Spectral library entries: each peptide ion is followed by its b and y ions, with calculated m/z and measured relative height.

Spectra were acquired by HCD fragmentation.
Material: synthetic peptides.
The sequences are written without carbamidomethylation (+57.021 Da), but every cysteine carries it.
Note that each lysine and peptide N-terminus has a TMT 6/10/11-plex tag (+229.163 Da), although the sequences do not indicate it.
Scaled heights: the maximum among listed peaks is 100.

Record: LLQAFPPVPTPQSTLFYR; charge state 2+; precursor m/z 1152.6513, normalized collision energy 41
[175.12,11.00] (y1)
[338.18,2.00] (y2)
[343.25,73.00] (b1)
[456.34,54.00] (b2)
[485.25,3.00] (y3)
[584.40,100.00] (b3)
[598.33,4.00] (y4)
[655.43,54.98] (b4)
[699.38,2.00] (y5)
[786.41,4.00] (y6)
[802.50,22.00] (b5)
[899.56,1.00] (b6)
[1011.53,8.00] (y8)
[1095.68,1.00] (b8)
[1209.63,9.00] (y10)
[1308.69,1.00] (y11)
[1405.75,4.00] (y12)
[1502.80,9.00] (y13)

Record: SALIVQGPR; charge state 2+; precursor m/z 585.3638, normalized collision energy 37
[175.12,13.00] (y1)
[272.17,10.00] (y2)
[317.20,24.00] (b1)
[329.19,14.00] (y3)
[388.24,29.00] (b2)
[457.25,9.00] (y4)
[501.32,77.98] (b3)
[556.32,15.00] (y5)
[614.41,100.00] (b4)
[669.40,17.00] (y6)
[713.48,48.00] (b5)
[782.49,17.00] (y7)
[841.53,23.00] (b6)
[853.53,27.00] (y8)
[898.56,13.00] (b7)

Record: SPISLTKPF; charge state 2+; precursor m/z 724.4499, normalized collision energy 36
[166.09,3.00] (y1)
[263.14,17.00] (y2)
[317.20,100.00] (b1)
[527.34,23.00] (b3)
[593.38,83.01] (b7²⁺)
[614.37,33.01] (b4)
[620.40,24.00] (y3)
[641.91,7.00] (b8²⁺)
[721.44,32.01] (y4)
[727.46,29.00] (b5)
[828.50,32.01] (b6)
[834.53,20.00] (y5)
[921.56,37.01] (y6)
[1034.64,6.00] (y7)
[1131.70,79.98] (y8)

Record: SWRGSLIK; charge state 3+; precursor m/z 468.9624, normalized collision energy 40
[245.18,2.00] (y2²⁺)
[317.20,24.00] (b1)
[330.19,14.00] (b3²⁺)
[358.71,7.00] (b4²⁺)
[376.28,100.00] (y1)
[402.22,8.00] (b5²⁺)
[451.80,2.00] (y6²⁺)
[458.76,9.00] (b6²⁺)
[489.36,60.01] (y2)
[503.28,17.00] (b2)
[515.31,6.00] (b7²⁺)
[544.84,4.00] (y7²⁺)
[602.44,12.00] (y3)
[659.38,1.00] (b3)
[689.48,7.00] (y4)
[746.50,18.99] (y5)
[803.44,2.00] (b5)
[916.52,5.00] (b6)
[1029.60,2.00] (b7)

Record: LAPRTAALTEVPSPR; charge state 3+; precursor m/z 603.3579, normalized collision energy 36
[175.12,18.01] (y1)
[228.63,5.00] (y4²⁺)
[272.17,11.00] (y2)
[334.23,20.00] (b4²⁺)
[343.25,10.00] (b1)
[359.20,3.00] (y3)
[384.75,4.00] (b5²⁺)
[414.29,20.00] (b2)
[420.27,4.00] (b6²⁺)
[455.79,7.00] (b7²⁺)
[456.26,39.99] (y4)
[512.33,8.00] (b8²⁺)
[555.32,47.00] (y5)
[562.85,12.00] (b9²⁺)
[627.37,100.00] (b10²⁺)
[676.91,50.98] (b11²⁺)
[684.37,15.00] (y6)
[697.89,7.00] (y13²⁺)
[725.43,6.00] (b12²⁺)
[733.41,15.00] (y14²⁺)
[768.95,18.99] (b13²⁺)
[785.42,29.00] (y7)
[817.48,6.00] (b14²⁺)
[898.50,15.00] (y8)
[910.57,2.00] (b7)
[969.54,11.00] (y9)
[1023.65,1.00] (b8)
[1040.57,9.00] (y10)
[1141.62,11.00] (y11)
[1253.74,9.00] (b10)
[1352.81,5.00] (b11)

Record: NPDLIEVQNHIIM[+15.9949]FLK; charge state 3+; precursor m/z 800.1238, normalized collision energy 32
[344.21,21.74] (b1)
[376.28,26.10] (y1)
[489.36,17.40] (y2)
[556.29,13.05] (b3)
[573.85,13.05] (y7²⁺)
[630.87,4.35] (y8²⁺)
[636.43,26.10] (y3)
[669.38,8.70] (b4)
[694.90,4.35] (y9²⁺)
[695.37,100.00] (b10²⁺)
[744.43,8.70] (y10²⁺)
[751.91,69.58] (b11²⁺)
[782.46,17.40] (b5)
[783.46,30.44] (y4)
[808.45,34.79] (b12²⁺)
[808.96,26.10] (y11²⁺)
[881.97,13.05] (b13²⁺)
[896.55,56.54] (y5)
[911.50,30.44] (b6)
[922.04,8.70] (y13²⁺)
[955.51,8.70] (b14²⁺)
[1009.63,17.40] (y6)
[1010.57,21.74] (b7)
[1012.05,8.70] (b15²⁺)
[1028.08,13.05] (y15²⁺)
[1138.63,13.05] (b8)
[1252.67,30.44] (b9)

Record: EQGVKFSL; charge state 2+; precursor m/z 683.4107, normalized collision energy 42
[132.10,2.00] (y1)
[219.13,4.00] (y2)
[359.21,100.00] (b1)
[487.27,46.00] (b2)
[500.81,41.99] (b5²⁺)
[544.29,70.02] (b3)
[574.35,17.00] (b6²⁺)
[617.86,10.00] (b7²⁺)
[643.36,56.01] (b4)
[723.46,37.99] (y4)
[822.53,7.00] (y5)
[879.55,18.99] (y6)
[1007.61,15.00] (y7)

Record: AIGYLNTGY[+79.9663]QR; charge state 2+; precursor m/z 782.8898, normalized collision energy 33
[175.12,50.00] (y1)
[301.21,100.00] (b1)
[303.18,6.00] (y2)
[414.29,66.99] (b2)
[471.31,25.00] (b3)
[603.23,14.00] (y4)
[634.38,40.99] (b4)
[704.28,21.00] (y5)
[747.46,37.99] (b5)
[818.32,23.00] (y6)
[861.50,22.00] (b6)
[931.40,18.99] (y7)
[962.55,13.00] (b7)
[1019.57,8.00] (b8)
[1094.47,15.00] (y8)
[1151.49,50.98] (y9)
[1262.60,9.00] (b9)
[1264.57,30.00] (y10)
[1390.66,17.00] (b10)

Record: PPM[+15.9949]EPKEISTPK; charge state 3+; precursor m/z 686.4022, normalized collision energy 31
[473.33,37.50] (y2)
[642.36,25.00] (b7²⁺)
[661.41,25.00] (y4)
[679.43,100.00] (y8²⁺)
[698.90,25.00] (b8²⁺)
[700.35,25.00] (b4)
[774.49,12.50] (y5)
[792.94,25.00] (b10²⁺)
[865.99,37.50] (y11²⁺)

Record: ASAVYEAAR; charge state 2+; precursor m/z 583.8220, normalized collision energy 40
[175.12,100.00] (y1)
[246.16,10.00] (y2)
[301.21,20.00] (b1)
[317.19,54.00] (y3)
[388.24,18.99] (b2)
[446.24,10.00] (y4)
[459.28,49.00] (b3)
[558.34,75.98] (b4)
[609.30,4.00] (y5)
[708.37,4.00] (y6)
[721.41,31.01] (b5)
[779.40,4.00] (y7)
[850.45,29.00] (b6)
[866.44,15.00] (y8)
[921.49,10.00] (b7)

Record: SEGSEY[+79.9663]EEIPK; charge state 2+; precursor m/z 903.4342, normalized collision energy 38
[317.20,13.00] (b1)
[376.28,14.00] (y1)
[446.24,15.00] (b2)
[473.33,100.00] (y2)
[503.27,8.00] (b3)
[586.41,6.00] (y3)
[590.30,6.00] (b4)
[715.46,3.00] (y4)
[719.34,9.00] (b5)
[844.50,2.00] (y5)
[962.37,3.00] (b6)
[1087.53,1.00] (y6)
[1091.41,5.00] (b7)
[1220.46,13.00] (b8)
[1333.54,6.00] (b9)

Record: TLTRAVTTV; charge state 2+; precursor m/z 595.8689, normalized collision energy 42
[118.09,17.65] (y1)
[219.13,88.23] (y2)
[320.18,8.83] (y3)
[331.22,64.70] (b1)
[351.23,100.00] (b4²⁺)
[386.75,26.46] (b5²⁺)
[436.28,26.46] (b6²⁺)
[444.30,94.14] (b2)
[486.81,23.54] (b7²⁺)
[537.33,35.30] (b8²⁺)
[545.35,58.84] (b3)
[646.39,17.65] (y6)
[701.45,5.88] (b4)
[747.44,14.71] (y7)
[772.49,5.88] (b5)
[860.52,26.46] (y8)
[871.56,8.83] (b6)

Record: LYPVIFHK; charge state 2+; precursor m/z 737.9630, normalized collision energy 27
[343.25,70.02] (b1)
[376.28,46.00] (y1)
[485.31,9.00] (y6²⁺)
[506.32,100.00] (b2)
[513.33,27.00] (y2)
[566.84,15.00] (y7²⁺)
[660.40,34.01] (y3)
[702.44,21.00] (b4)
[773.49,15.00] (y4)
[815.52,18.99] (b5)
[962.59,12.00] (b6)
[969.61,64.99] (y6)
[1099.65,14.00] (b7)
[1132.67,28.00] (y7)